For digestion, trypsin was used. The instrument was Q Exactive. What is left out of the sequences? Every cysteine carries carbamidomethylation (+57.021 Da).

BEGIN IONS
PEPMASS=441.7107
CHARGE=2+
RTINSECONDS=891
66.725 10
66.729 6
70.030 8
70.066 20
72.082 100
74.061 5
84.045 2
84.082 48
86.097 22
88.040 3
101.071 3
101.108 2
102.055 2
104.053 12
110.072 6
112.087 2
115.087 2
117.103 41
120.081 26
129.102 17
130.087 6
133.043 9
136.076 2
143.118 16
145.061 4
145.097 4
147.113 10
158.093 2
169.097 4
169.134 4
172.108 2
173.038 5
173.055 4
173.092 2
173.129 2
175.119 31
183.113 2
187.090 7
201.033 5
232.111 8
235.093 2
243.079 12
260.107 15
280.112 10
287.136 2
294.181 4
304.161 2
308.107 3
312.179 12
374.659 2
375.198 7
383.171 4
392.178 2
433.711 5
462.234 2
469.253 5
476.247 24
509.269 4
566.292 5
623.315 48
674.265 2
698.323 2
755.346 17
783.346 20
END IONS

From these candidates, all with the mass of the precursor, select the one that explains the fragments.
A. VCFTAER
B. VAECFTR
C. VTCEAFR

Select A (VCFTAER).

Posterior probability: 99%
Identified fragments:
- 175.119: y1
- 304.161: y2
- 375.198: y3
- 476.247: y4
- 623.315: y5
- 783.346: y6
- 392.178: y6++
- 260.107: b2
- 158.093: y1-NH3
- 287.136: y2-NH3
- 383.171: y6-H2O++
- 232.111: a2
- 145.097: int TA-CO
- 173.092: int TA
- 280.112: int CF-CO
- 308.107: int CF
- 72.082: immonium V
- 74.061: immonium T
- 84.045: immonium E-H2O
- 102.055: immonium E
- 112.087: immonium R-NH3
- 120.081: immonium F
- 133.043: immonium C(cam)